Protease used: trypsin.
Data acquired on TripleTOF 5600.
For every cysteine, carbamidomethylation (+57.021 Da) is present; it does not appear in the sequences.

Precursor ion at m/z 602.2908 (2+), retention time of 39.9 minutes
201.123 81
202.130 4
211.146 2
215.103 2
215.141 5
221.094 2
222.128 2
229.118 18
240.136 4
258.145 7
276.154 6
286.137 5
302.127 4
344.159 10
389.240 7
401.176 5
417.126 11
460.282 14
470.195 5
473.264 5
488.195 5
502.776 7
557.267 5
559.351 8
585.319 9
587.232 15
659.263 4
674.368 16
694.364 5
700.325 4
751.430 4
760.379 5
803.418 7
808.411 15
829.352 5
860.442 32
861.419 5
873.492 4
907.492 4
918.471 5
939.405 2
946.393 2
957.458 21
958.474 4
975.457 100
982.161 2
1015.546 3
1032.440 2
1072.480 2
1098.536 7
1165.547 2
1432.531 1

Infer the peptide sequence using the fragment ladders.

Charge 2+ and m/z 602.2908 put the neutral mass of the precursor at 1202.567 Da.

y series, C-terminal end first, starting from the mass of water plus a proton (19.018):
y2 276.154: +257.136 = possibly A + W, or E + K, or R + T
y3 389.240: +113.086 = L/I
y4 460.282: +71.042 = A
y5 559.351: +99.069 = V
y6 674.368: +115.017 = D
y7 803.418: +129.050 = E
y8 860.442: +57.024 = G
y9 975.457: +115.015 = D
The last y ion falls 228.12 short of MH+, which corresponds to possibly D + L/I, or E + V

The steps fix [228.12]DGEDVAL[257.136], where a mass stands for residues that they leave open. Each L may be isoleucine.

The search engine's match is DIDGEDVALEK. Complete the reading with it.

228.12 = DI (calculated 228.111)
257.136 = EK (calculated 257.138)
Total: 1202.567 Da calculated, 1202.567 Da from the precursor.

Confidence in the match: very strong, 99%
Matched peaks: 201.123 a2 | 215.103 int. DV | 229.118 b2 | 258.145 y2-H2O | 276.154 y2 | 389.240 y3 | 417.126 int. DGED | 460.282 y4 | 559.351 y5 | 674.368 y6 | 803.418 y7 | 860.442 y8 | 957.458 y9-H2O | 975.457 y9